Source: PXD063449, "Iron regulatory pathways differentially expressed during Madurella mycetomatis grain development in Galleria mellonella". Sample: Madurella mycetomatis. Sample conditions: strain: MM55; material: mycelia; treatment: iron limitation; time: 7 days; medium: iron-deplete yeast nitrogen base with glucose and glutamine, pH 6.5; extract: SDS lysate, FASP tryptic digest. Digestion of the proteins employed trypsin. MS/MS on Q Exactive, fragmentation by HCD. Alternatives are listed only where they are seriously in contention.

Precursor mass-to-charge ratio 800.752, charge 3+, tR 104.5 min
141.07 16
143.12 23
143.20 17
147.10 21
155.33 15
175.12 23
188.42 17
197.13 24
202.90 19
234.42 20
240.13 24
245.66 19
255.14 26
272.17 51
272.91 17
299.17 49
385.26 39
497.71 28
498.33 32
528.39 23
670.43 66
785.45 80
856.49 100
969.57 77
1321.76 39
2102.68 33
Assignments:
143.12 a2
175.12 y1
240.13 PAA internal
255.14 y2-NH3
272.17 y2
299.17 b3
385.26 y3
498.33 y4
670.43 y6
785.45 y7
856.49 y8
969.57 y9
Peptide candidates: {"AVQLFNMC(+57.02)DPAAILADATLLPR": 0.90}
Theoretical neutral mass: 2399.2341 Da
Intensity explained: 66%
Backbone bonds with an ion: 9 of 21
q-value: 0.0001
Taxon: Madurella mycetomatis
Observed mass: 2399.234 Da
Residues the ladder does not order: A1-Q3, L4-I13, A17-T18